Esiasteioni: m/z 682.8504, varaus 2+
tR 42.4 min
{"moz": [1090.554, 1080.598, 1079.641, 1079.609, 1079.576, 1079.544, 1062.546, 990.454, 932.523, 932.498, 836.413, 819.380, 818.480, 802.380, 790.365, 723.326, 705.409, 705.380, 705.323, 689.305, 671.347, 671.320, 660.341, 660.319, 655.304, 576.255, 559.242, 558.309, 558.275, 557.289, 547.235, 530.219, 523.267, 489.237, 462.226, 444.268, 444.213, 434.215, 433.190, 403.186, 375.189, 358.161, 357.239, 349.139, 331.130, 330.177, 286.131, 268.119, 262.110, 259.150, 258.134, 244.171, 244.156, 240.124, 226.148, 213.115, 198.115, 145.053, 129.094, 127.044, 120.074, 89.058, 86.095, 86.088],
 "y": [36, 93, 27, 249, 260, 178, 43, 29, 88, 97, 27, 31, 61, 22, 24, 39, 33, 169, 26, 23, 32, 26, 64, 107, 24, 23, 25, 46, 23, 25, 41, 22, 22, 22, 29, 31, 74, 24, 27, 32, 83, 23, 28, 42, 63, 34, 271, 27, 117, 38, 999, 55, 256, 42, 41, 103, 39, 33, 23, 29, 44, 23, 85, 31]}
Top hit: (cam)-DIFNLFNSIPK 35% or another sequence or form 65%
Explained peaks:
  705.380 y6+
  818.480 y7+
  932.523 y8+
  1079.576 y9+
  660.341 b5+
  1062.546 y9-NH3+
  530.219 b4-NH3+
  790.365 b6-NH3+
  990.454 b8-H2O+
  86.095 L/I immonium

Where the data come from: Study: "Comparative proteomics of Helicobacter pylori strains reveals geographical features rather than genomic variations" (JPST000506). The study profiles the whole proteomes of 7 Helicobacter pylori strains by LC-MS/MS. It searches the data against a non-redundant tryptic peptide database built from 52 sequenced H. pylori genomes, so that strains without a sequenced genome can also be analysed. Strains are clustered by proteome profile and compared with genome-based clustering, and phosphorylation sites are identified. Recorded for this sample: organism: Helicobacter pylori. Peptides were generated by digestion with trypsin.